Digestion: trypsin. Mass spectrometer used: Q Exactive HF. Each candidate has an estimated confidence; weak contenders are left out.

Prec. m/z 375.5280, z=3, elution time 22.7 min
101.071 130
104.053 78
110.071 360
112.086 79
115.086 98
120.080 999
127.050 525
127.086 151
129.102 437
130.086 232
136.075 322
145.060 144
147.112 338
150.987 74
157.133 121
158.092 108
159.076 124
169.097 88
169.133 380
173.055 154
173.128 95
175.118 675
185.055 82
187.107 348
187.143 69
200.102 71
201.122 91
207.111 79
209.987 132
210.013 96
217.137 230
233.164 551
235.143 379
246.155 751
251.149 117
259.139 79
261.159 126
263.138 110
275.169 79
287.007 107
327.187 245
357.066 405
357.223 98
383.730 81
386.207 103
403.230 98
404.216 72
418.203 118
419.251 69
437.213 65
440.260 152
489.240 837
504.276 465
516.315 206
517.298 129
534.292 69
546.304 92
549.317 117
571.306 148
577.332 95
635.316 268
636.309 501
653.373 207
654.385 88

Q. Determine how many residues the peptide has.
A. Residue count: 11.

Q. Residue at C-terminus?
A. K, lysine.

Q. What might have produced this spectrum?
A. GDDALHLQGAK [almost certain]

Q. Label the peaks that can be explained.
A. [(101.07, "immonium Q"), (110.07, "immonium H"), (129.10, "y1-H2O"), (130.09, "y1-NH3"), (145.06, "a2"), (147.11, "y1"), (173.06, "b2"), (201.12, "y2-NH3"), (275.17, "y3"), (327.19, "y6²⁺"), (383.73, "y7²⁺"), (386.21, "y4-NH3"), (403.23, "y4"), (419.25, "y8²⁺"), (516.32, "y5"), (653.37, "y6")]

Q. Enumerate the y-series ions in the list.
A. y1, y3, y4, y5, y6, y7 and y8.

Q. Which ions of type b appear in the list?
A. b2.